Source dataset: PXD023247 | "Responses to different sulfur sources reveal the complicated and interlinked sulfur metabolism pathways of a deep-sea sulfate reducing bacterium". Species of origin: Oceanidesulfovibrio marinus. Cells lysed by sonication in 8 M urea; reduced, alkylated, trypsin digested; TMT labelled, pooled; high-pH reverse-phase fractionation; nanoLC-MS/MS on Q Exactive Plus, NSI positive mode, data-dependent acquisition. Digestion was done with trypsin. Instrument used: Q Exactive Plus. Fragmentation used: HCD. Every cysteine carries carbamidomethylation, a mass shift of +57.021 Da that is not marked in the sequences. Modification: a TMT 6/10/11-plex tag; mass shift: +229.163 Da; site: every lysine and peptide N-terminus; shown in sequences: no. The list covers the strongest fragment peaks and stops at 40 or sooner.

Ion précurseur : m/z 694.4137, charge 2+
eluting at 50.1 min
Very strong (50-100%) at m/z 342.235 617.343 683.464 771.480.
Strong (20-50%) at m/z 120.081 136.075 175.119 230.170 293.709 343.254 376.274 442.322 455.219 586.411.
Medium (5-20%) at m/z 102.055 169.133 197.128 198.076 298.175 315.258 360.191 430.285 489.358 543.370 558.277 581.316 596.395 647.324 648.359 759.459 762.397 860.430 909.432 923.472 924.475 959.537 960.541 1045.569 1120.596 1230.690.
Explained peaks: y1+ +R (175.119) | y5+ (617.343) | y9+ (1045.569) | b1+ +I (343.254) | b2+ +S (430.285) | b3+ +I (543.370) | b5+ +ID (771.480) | a1+ (315.258) | intact tag (230.170)
Candidate: ISIIDPTMLR - 98%
Mods: only the fixed ones
Formula: C59[13C]4H111N14[15N]O17S
Monoisotopic mass: 1386.8108 Da
Intensity explained: 33%
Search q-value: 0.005
Precursor neutral mass: 1386.813 Da
Cleavage: one end was not made by the enzyme
Residues whose order the peaks leave open: I4-D5, P6-L9